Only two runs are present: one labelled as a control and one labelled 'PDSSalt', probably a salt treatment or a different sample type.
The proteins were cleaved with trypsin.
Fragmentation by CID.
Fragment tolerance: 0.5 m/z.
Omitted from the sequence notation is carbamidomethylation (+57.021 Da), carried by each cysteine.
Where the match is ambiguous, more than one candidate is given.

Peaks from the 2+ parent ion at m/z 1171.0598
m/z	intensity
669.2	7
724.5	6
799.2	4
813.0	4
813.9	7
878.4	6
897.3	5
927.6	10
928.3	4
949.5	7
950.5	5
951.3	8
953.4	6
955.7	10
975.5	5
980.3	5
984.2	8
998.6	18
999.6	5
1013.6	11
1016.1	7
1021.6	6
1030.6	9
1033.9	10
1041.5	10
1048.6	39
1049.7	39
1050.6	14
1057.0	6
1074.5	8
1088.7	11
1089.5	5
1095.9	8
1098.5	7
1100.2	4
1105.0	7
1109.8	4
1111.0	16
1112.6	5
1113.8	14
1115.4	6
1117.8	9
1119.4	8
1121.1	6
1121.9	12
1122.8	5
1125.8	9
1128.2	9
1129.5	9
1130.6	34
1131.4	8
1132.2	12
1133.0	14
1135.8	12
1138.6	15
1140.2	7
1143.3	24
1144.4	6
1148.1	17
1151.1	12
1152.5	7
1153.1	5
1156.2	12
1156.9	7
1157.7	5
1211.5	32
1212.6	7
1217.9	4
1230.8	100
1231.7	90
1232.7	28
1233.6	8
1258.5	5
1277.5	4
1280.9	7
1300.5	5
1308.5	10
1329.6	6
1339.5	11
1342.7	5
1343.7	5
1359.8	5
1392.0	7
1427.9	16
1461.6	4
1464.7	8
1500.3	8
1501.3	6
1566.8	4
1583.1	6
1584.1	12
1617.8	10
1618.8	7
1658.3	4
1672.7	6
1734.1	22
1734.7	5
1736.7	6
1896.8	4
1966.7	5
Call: GQGLLAEWFQPYGAVDYADIQ [0.90]
Elemental formula: C109H153N25O33
Error: -0.5 ppm
Explained intensity: 13%
Marked peaks: 669.2 -> b7; 724.5 -> y6; 951.3 -> y9; 1112.6 -> b10-H2O; 1130.6 -> b10; 1131.4 -> b10 13C; 1211.5 -> y11; 1212.6 -> y11 13C; 1339.5 -> y12; 1617.8 -> b15; 1618.8 -> b15 13C; 1672.7 -> y14